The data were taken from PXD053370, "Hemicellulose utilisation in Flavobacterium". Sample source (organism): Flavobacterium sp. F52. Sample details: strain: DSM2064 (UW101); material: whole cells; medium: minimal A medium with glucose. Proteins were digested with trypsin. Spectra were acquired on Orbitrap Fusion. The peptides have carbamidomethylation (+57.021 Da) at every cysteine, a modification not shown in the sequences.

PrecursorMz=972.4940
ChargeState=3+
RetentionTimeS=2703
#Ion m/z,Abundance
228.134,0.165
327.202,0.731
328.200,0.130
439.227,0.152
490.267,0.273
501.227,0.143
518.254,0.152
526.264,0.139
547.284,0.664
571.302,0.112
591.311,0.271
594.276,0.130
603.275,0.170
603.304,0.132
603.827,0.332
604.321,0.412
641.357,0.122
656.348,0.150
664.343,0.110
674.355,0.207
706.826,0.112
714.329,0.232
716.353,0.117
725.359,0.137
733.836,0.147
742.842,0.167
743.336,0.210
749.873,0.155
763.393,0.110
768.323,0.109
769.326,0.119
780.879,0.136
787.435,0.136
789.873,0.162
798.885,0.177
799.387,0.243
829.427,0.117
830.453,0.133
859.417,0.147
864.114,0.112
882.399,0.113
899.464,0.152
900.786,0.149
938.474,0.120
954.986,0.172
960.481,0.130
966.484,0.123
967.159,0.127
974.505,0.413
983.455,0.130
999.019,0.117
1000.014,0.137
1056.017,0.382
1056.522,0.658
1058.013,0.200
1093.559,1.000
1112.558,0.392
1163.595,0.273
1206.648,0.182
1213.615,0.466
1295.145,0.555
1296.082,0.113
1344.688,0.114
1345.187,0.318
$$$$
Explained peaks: 954.986 = y17++, 1056.017 = y19++, 1112.558 = y20++, 1213.615 = y22++, 1295.145 = y23++, 1344.688 = y24++, 228.134 = b2, 327.202 = b3, 490.267 = b4, 591.311 = b5, 328.200 = y3-NH3, 674.355 = b6-H2O, 787.435 = b7-H2O, 966.484 = prec-H2O+++, 1056.522 = y19++ 13C, 1345.187 = y24++ 13C
ID: NLVYTTIDSLNAIFNEGEYADKVVAR (90%)
Modified residues: none
Chemical formula: C130H203N33O43
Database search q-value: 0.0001
Precursor neutral mass: 2914.460 Da
Stretches of unproven order: N1-L2, D8-S9, L10-R26